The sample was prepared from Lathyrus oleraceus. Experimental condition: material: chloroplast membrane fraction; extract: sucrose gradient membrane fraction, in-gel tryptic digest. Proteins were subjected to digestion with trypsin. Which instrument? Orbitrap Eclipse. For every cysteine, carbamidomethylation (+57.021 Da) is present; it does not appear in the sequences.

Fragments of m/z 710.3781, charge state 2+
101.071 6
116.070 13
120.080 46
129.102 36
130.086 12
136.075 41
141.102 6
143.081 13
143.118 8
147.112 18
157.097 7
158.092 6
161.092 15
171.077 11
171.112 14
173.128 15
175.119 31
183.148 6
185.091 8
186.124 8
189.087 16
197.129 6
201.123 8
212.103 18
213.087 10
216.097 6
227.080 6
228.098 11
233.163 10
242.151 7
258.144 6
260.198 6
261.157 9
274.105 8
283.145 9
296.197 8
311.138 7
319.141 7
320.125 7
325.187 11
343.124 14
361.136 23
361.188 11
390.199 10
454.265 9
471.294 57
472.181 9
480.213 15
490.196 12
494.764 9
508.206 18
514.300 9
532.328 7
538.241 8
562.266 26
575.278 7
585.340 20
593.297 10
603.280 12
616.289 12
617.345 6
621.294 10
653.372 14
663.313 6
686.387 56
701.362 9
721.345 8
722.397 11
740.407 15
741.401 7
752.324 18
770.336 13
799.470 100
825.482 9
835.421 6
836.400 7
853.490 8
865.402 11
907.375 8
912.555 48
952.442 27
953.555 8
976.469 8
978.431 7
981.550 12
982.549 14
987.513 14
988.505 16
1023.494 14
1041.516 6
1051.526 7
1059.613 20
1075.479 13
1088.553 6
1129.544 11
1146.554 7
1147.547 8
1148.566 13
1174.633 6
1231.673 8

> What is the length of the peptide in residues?
It has 13 residues.

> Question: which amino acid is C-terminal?
The residue is lysine (K).

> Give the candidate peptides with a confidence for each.
STGDFILTNPNIK
Estimated confidence: almost certain, 99%

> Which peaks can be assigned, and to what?
y1	147.112
y2	260.198
y4	471.294
y5	585.340
y6	686.387
y7	799.470
y8	912.555
y9	1059.613
y11	1231.673
b2	189.087
b4	361.136
b5	508.206
b6	621.294
b8	835.421
y1-H2O	129.102
y1-NH3	130.086
y4-NH3	454.265
b2-H2O	171.077
b3-H2O	228.098
b4-H2O	343.124
b5-H2O	490.196
b6-H2O	603.280
a2	161.092
a5	480.213
a6	593.297
int(NP)	212.103
int(TN)	216.097
int(TGD)	274.105
int(GDF)	320.125
int(PNI)	325.187
F immonium	120.080